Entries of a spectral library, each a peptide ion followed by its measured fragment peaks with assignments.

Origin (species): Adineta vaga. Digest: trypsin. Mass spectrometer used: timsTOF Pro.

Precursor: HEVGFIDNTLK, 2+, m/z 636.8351
```
m/z 239.112 (I=141) "a2"
m/z 260.195 (I=211) "y2"
m/z 267.108 (I=581) "b2"
m/z 273.136 (I=330)
m/z 301.130 (I=242)
m/z 348.167 (I=319) "b3-H2O"
m/z 366.179 (I=210) "b3"
m/z 466.809 (I=198)
m/z 475.293 (I=211) "y4"
m/z 494.267 (I=183)
m/z 541.265 (I=127)
m/z 542.269 (I=250) "a5"
m/z 544.217 (I=314)
m/z 546.293 (I=138)
m/z 569.378 (I=345)
m/z 570.268 (I=348) "b5"
m/z 590.317 (I=475) "y5"
m/z 618.819 (I=191)
m/z 619.345 (I=121)
m/z 627.825 (I=260) "precursor-H2O++"
m/z 628.838 (I=214)
m/z 629.316 (I=317)
m/z 683.349 (I=379) "b6"
m/z 720.324 (I=243)
m/z 732.438 (I=400)
m/z 794.455 (I=499)
m/z 795.547 (I=377)
m/z 798.377 (I=488) "b7"
m/z 850.460 (I=138) "y7"
m/z 851.469 (I=198)
m/z 860.501 (I=510)
m/z 889.475 (I=136) "y8-H2O"
m/z 907.491 (I=656) "y8"
m/z 912.414 (I=250) "b8"
m/z 975.527 (I=759)
m/z 988.534 (I=162) "y9-H2O"
m/z 1006.555 (I=1000) "y9"
m/z 1013.468 (I=326) "b9"
m/z 1135.596 (I=700) "y10"
m/z 1138.594 (I=538)
```
Conf.: 0.99

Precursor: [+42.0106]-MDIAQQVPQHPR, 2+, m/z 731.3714
```
m/z 272.172 (I=76) "y2"
m/z 289.087 (I=50) "b2"
m/z 313.188 (I=28) "int IAQ"
m/z 328.164 (I=23) "int AQQ"
m/z 374.174 (I=136) "a3"
m/z 402.171 (I=282) "b3"
m/z 409.233 (I=52) "y3"
m/z 428.225 (I=27)
m/z 473.208 (I=252) "b4"
m/z 486.263 (I=58)
m/z 486.757 (I=22) "y8-NH3++"
m/z 490.231 (I=23)
m/z 495.265 (I=28) "y8++"
m/z 495.774 (I=25)
m/z 530.792 (I=59) "y9++"
m/z 537.290 (I=30) "y4"
m/z 556.274 (I=34)
m/z 601.266 (I=83) "b5"
m/z 605.824 (I=54)
m/z 617.315 (I=39) "y5-NH3"
m/z 618.296 (I=34)
m/z 634.344 (I=1000) "y5"
m/z 644.842 (I=32) "y11++"
m/z 671.351 (I=33)
m/z 722.868 (I=61)
m/z 729.326 (I=47) "b6"
m/z 733.412 (I=269) "y6"
m/z 735.436 (I=48)
m/z 784.437 (I=27)
m/z 828.397 (I=91) "b7"
m/z 844.445 (I=44) "y7-NH3"
m/z 852.423 (I=25)
m/z 861.473 (I=292) "y7"
m/z 883.504 (I=22)
m/z 972.504 (I=37) "y8-NH3"
m/z 989.526 (I=197) "y8"
m/z 1043.538 (I=41) "y9-NH3"
m/z 1044.526 (I=23)
m/z 1044.559 (I=22)
m/z 1060.564 (I=209) "y9"
```
Conf.: 0.99

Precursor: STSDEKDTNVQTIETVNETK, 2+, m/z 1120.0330
```
m/z 248.161 (I=213) "y2"
m/z 377.206 (I=196) "y3"
m/z 391.144 (I=314) "b4"
m/z 444.210 (I=194) "int ETVN"
m/z 475.197 (I=180)
m/z 491.250 (I=409) "y4"
m/z 502.179 (I=258) "b5-H2O"
m/z 522.255 (I=182)
m/z 590.315 (I=187) "y5"
m/z 648.285 (I=452) "b6"
m/z 691.329 (I=184)
m/z 691.359 (I=203) "y6"
m/z 692.369 (I=234)
m/z 763.321 (I=217) "b7"
m/z 764.316 (I=303)
m/z 799.316 (I=220)
m/z 820.408 (I=1000) "y7"
m/z 864.345 (I=362) "b8"
m/z 866.416 (I=262) "b16-NH3++"
m/z 924.970 (I=196) "y16++"
m/z 925.462 (I=284)
m/z 925.967 (I=695)
m/z 932.422 (I=246)
m/z 933.498 (I=224) "y8"
m/z 978.394 (I=215) "b9"
m/z 988.963 (I=177)
m/z 996.959 (I=206)
m/z 1025.994 (I=187) "y18++"
m/z 1034.545 (I=284) "y9"
m/z 1036.543 (I=314)
m/z 1046.495 (I=208)
m/z 1077.529 (I=177)
m/z 1098.373 (I=198)
m/z 1110.926 (I=194)
m/z 1111.027 (I=669) "precursor-H2O++"
m/z 1111.048 (I=210)
m/z 1112.012 (I=605)
m/z 1121.924 (I=184)
m/z 1122.875 (I=298)
m/z 1164.599 (I=248)
```
Conf.: 0.99